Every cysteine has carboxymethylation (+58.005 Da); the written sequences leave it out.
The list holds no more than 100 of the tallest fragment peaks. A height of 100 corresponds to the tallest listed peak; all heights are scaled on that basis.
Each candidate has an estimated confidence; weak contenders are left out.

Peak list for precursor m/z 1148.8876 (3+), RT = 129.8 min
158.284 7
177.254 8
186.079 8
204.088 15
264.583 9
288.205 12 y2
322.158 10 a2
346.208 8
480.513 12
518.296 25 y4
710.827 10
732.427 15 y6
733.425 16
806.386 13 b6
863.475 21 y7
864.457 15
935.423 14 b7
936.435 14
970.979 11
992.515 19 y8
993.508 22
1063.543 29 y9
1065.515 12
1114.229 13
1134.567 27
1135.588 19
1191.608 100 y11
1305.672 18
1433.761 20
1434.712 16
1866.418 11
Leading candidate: YWSQQIEESTSVVTSQSAEIGAAEMTLTELR, 0.90
Modified residues: none
Precursor mass error: +0.2 ppm
Source protein: Keratin 18 (KRT18, A0A5G2RBD3)
Species: Sus scrofa
Precursor neutral mass: 3443.641 Da
Order taken from the database: Y1-I6, E8-I20, G21-A22, T26-L27, T28-E29, L30-R31

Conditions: Organism of origin: Sus scrofa. Sample conditions: material: vocal fold; treatment: decellularized. The enzyme used for digestion was trypsin. Recorded on Orbitrap Fusion.